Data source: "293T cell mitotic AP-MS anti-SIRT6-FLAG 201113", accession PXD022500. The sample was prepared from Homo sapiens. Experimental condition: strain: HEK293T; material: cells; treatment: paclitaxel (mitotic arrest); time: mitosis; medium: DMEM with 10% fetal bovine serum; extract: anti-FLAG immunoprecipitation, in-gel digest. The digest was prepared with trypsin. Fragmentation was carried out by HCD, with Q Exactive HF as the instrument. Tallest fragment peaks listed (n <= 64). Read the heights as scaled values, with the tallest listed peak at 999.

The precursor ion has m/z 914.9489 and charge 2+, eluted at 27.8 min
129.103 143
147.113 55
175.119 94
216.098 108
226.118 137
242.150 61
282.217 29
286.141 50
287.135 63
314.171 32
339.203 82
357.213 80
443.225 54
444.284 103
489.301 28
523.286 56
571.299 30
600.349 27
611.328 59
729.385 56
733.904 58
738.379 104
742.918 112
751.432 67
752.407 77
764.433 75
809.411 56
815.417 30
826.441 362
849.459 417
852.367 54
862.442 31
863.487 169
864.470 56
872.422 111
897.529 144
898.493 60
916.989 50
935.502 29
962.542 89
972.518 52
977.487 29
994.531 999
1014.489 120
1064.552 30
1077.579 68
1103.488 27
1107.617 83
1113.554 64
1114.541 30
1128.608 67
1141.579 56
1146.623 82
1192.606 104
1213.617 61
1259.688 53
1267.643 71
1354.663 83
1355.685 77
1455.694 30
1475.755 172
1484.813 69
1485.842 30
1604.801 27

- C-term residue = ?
  It is arginine (R).

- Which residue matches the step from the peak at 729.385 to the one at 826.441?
  The gap comes to 97.056. The residue that fits is proline (P), residue mass 97.053.

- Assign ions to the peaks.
  175.119: y1
729.385: y7
826.441: y8
994.531: y10
1107.617: y11
1267.643: y12
216.098: b2
287.135: b3
809.411: y8-NH3

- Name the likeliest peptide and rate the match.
  1. SQASTSC(cam)LPAPPAESVAR - secure